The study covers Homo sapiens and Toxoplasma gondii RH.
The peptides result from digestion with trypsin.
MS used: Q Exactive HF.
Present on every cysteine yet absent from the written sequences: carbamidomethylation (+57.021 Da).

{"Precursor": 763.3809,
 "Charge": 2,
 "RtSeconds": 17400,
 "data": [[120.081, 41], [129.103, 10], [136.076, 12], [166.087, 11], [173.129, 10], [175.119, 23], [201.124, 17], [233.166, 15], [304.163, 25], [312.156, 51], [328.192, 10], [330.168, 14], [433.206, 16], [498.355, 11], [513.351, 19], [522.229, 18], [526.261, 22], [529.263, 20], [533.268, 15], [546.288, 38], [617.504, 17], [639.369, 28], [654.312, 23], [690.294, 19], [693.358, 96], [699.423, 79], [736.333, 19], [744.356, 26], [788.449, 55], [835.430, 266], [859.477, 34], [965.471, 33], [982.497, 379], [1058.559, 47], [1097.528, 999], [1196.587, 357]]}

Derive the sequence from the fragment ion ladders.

The precursor sits at m/z 763.3809 with charge 2+, so the neutral mass is 1524.747 Da.

The y series goes from the C-terminus, and its starting value is water plus a proton (19.018):
y1 175.119: +156.101 = R
y2 304.163: +129.044 = E
y3 433.206: +129.043 = E
y4 546.288: +113.082 = L/I
y5 693.358: +147.070 = F
y7 835.430: +142.072 = possibly A + A
y8 982.497: +147.067 = F
y9 1097.528: +115.031 = D
y10 1196.587: +99.059 = V
Step from the last y ion to MH+: 329.17 = unidentified residues

Result: (329.17 Da)VDF(142.072 Da)FLEER, incomplete where a mass is shown. Mass does not tell L from I, so L stands for either.

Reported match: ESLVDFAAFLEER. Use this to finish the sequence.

329.17 = ESL (calculated 329.159)
142.072 = AA (calculated 142.074)
Its calculated mass is 1524.746 Da, and the precursor gives 1524.747.

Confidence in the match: almost certain, 99%
Fragment annotation: 175.119 is y1 | 304.163 is y2 | 433.206 is y3 | 546.288 is y4 | 693.358 is y5 | 835.430 is y7 | 982.497 is y8 | 1097.528 is y9 | 1196.587 is y10 | 330.168 is b3 | 529.263 is y4-NH3 | 965.471 is y8-NH3 | 312.156 is b3-H2O | 744.356 is b7-H2O | 173.129 is int. SL-CO | 201.124 is int. SL | 120.081 is imm. F